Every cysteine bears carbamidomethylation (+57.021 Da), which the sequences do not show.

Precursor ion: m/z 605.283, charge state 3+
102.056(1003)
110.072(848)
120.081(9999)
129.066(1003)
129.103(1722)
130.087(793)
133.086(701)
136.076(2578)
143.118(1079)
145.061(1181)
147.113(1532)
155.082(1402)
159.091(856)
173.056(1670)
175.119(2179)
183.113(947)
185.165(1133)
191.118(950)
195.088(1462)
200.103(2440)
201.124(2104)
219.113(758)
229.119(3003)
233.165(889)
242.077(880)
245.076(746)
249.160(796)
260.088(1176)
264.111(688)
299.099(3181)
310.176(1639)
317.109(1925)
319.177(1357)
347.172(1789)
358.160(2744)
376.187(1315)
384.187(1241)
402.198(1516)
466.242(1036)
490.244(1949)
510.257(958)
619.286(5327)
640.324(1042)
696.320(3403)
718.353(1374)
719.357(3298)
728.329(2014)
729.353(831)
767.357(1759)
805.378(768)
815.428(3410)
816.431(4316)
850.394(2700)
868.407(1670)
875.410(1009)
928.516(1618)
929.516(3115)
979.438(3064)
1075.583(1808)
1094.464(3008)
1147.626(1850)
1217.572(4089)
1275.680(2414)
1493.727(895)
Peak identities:
y1+ +K	147.113
y2+ +Y	310.176
y4+ +AE	510.257
y6+ +GE	696.320
y7+ +A	767.357
y7++	384.187
y8+ +T	868.407
b2+ +GH	195.088
b5+ +SIA	466.242
b7+ +FD	728.329
b8+ +F	875.410
y1-H2O+	129.103
y1-NH3+	130.087
y8-H2O+	850.394
b3-H2O+	264.111
imm. E	102.056
imm. H	110.072
imm. F	120.081
imm. Y	136.076
ID: GHSIAFDFATAGEAEYK
Posterior probability: 99%
Modifications: none; Chemical formula: C82H116N20O27; Bonds covered: 10 of 16; Taxon: Trypanosoma brucei; Measured neutral mass: 1812.827 Da

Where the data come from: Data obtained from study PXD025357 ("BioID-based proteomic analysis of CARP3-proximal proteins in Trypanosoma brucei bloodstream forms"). Sample organism: Trypanosoma brucei. The sample: material: cells; time: bloodstream form. Proteins were subjected to digestion with trypsin. Spectra from Q Exactive. Processing: isotope clusters collapsed and converted to charge 1; other peaks left as measured.